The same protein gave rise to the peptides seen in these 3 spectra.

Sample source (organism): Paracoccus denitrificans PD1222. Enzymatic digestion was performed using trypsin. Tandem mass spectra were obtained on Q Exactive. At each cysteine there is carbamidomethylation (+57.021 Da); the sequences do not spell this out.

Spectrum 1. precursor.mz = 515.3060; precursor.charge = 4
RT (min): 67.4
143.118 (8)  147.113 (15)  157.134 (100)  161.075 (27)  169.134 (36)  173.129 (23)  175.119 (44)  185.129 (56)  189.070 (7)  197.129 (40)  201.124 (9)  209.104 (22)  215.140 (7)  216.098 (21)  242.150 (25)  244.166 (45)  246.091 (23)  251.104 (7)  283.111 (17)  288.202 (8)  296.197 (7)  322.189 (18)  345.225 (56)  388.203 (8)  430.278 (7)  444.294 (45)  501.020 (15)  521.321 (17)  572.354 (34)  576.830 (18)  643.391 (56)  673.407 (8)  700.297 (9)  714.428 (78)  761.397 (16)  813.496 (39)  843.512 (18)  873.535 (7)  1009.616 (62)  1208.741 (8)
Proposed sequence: LAGMGVALHAKPVVAAQVGLR, confident
Peak annotations: 157.134 a(2), 161.075 internal GM-CO, 169.134 internal PV-CO, 175.119 y(1), 185.129 b(2), 189.070 internal GM, 197.129 internal PV, 209.104 internal HA, 242.150 b(3), 246.091 internal GMG, 288.202 y(2), 296.197 internal PVV, 322.189 internal ALH, 345.225 y(3), 444.294 y(4), 572.354 y(5), 643.391 y(6), 673.407 y(13)²⁺, 714.428 y(7), 813.496 y(8), 843.512 y(17)²⁺, 1009.616 y(10), 1208.741 y(12)

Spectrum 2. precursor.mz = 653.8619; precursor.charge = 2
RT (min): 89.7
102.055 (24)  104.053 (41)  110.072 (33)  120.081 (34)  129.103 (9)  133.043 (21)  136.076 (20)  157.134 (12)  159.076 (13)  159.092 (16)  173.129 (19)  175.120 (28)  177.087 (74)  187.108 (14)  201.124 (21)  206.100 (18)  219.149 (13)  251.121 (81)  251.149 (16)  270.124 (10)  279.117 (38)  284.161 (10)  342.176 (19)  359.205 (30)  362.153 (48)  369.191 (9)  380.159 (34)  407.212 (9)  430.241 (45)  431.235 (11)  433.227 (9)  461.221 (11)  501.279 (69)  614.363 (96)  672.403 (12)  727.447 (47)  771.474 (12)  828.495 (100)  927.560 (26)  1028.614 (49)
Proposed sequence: MFTVTILAAPSR, confident
Peak annotations: 104.053 M immonium, 120.081 F immonium, 173.129 internal TV-CO, 175.120 y(1), 201.124 internal TV, 251.121 a(2), 279.117 b(2), 342.176 y(3)-NH3, 359.205 y(3), 362.153 b(3)-H2O, 430.241 y(4), 461.221 b(4)-H2O, 501.279 y(5), 614.363 y(6), 727.447 y(7), 828.495 y(8), 927.560 y(9), 1028.614 y(10)

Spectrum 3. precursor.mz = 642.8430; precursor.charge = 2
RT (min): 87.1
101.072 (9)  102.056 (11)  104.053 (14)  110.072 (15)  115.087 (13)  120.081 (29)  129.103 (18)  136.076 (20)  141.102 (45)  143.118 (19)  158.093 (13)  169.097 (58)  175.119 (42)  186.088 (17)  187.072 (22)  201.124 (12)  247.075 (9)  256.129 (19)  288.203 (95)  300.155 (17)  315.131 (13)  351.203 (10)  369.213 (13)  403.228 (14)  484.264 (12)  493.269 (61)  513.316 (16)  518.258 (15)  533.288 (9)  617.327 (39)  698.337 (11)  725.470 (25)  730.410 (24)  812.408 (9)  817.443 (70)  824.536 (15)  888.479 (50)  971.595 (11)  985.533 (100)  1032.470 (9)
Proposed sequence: ADLPASLVDDLR, confident
Peak annotations: 141.102 internal PA-CO, 158.093 y(1)-NH3, 169.097 internal PA, 175.119 y(1), 187.072 b(2), 201.124 internal SL, 256.129 internal PAS, 288.203 y(2), 300.155 b(3), 369.213 internal LPAS, 403.228 y(3), 484.264 y(9)-H2O²⁺, 493.269 y(9)²⁺, 518.258 y(4), 617.327 y(5), 730.410 y(6), 817.443 y(7), 888.479 y(8), 985.533 y(9)

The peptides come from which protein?
Phosphoserine phosphatase (Pden_0812, A1B080).

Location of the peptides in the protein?
MFTVTILAAPSR (1-12), ADLPASLVDDLR (13-24), LAGMGVALHAKPVVAAQVGLR (249-269).

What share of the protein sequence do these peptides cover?
15% of the protein: 45 of 291 residues.